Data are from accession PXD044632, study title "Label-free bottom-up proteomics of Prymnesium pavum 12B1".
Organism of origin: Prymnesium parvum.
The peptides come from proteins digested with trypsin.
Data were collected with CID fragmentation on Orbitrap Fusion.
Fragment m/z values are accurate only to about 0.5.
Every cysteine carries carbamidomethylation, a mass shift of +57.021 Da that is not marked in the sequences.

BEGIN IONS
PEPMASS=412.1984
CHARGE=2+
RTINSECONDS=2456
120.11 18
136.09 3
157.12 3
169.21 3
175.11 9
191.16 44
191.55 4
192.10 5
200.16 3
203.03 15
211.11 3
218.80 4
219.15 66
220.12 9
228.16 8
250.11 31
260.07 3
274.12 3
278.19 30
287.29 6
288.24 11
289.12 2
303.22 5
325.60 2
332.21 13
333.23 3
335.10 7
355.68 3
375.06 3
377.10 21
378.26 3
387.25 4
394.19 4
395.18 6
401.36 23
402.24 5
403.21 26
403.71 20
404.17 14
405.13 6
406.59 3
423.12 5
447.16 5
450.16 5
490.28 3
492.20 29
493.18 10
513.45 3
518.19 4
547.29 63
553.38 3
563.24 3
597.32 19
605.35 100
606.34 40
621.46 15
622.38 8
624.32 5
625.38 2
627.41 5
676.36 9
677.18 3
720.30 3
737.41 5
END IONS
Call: FALDSDR (0.95)
Calculated monoisotopic mass: 822.3872 Da | Precursor mass error: -6.0 ppm | Matched intensity: 47% | Source protein: Uncharacterized protein (AB1Y20_016057, A0AB34K0A1) | Observed mass: 822.382 Da | Order not fixed by the main ion series: S5-D6
Peak assignments:
ion	m/z
y1-H2O	157.12
y1	175.11
a2	191.16
b2	219.15
b3	332.21
y3	377.10
y3 isotope	378.26
parent-H2O++	403.21
b4	447.16
y4	492.20
y4 isotope	493.18
y5	605.35
y5 isotope	606.34
y6	676.36
y6 isotope	677.18